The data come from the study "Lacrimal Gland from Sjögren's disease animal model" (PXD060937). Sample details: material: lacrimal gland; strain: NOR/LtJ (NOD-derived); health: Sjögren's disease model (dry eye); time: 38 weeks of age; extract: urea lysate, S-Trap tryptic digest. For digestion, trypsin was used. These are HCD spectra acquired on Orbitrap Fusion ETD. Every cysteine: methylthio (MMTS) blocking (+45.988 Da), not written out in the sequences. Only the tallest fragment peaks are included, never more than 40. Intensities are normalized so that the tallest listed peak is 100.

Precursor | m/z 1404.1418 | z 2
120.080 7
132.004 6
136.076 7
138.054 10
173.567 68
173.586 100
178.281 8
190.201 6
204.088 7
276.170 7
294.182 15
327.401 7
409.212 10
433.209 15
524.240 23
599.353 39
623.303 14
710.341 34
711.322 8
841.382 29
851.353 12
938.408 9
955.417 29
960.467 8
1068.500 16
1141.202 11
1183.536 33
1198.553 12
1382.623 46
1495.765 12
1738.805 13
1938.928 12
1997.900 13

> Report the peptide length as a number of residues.
25 residues in total.

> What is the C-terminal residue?
Lysine, K.

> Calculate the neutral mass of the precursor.
Applying (m/z − 1.00728) × 2 yields 2806.269 Da.

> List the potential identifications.
SYFGLDDASLENIAQDLNMSVDDFK
Match confidence: 99%

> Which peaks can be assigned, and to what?
y12 1382.623, y6 710.341, y10 1183.536, y8 955.417, y7 841.382, y4 524.240, y9 1068.500, y2 294.182, FGLD internal 433.209, y5 623.303, y15 1738.805, b8-H2O 851.353, y17 1938.928, b11 1198.553, y3 409.212, b9-H2O 938.408, imm F 120.080, imm Y 136.076, y2-H2O 276.170

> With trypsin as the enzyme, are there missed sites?
No missed sites.

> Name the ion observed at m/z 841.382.
mz=841.382; ion=y7; description=the last 7 residues (MSVDDFK), charge 1+

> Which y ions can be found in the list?
y2, y3, y4, y5, y6, y7, y8, y9, y10, y12, y15 and y17.

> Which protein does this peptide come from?
T-cell-specific guanine nucleotide triphosphate-binding protein 1 (Tgtp1, Q62293), residues 304 to 328.